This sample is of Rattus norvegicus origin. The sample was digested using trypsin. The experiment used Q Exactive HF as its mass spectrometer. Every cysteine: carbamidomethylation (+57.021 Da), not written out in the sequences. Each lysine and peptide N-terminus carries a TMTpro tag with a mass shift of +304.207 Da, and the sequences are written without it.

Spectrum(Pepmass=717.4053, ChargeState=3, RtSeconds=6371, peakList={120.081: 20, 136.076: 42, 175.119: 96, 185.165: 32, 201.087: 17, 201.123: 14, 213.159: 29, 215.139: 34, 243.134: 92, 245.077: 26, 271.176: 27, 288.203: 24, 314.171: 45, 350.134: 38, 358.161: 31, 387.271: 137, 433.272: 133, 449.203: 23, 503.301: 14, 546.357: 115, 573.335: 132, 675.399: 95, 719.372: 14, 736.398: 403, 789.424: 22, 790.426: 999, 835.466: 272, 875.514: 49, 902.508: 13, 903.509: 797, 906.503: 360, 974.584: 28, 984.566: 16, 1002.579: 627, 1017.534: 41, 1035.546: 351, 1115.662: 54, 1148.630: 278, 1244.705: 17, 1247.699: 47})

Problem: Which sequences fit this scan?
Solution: QLEDLVIEAVYADVLR (very strong, 99%)

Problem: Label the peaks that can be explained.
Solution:
  136.076 immonium Y
  175.119 y1
  185.165 int(LV-CO)
  201.087 int(EA)
  213.159 int(LV)
  215.139 int(LE-CO)
  243.134 int(LE)
  245.077 int(ED)
  271.176 y2-NH3
  288.203 y2
  314.171 int(IEA)
  350.134 int(YAD)
  358.161 int(LED)
  387.271 y3
  433.272 b1
  449.203 int(VYAD)
  546.357 b2
  573.335 y5
  675.399 b3
  719.372 y6-NH3
  736.398 y6
  790.426 b4
  835.466 y7
  875.514 a5
  903.509 b5
  906.503 y8
  974.584 a6
  984.566 b6-H2O
  1002.579 b6
  1017.534 y9-H2O
  1035.546 y9
  1115.662 b7
  1148.630 y10
  1244.705 b8
  1247.699 y11

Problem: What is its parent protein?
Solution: COP9 signalosome subunit 7A (Cops7a, G3V8Z9), residues 146 to 161.

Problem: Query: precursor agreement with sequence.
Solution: The m/z calculates to 717.4058, so the error is -0.7 ppm.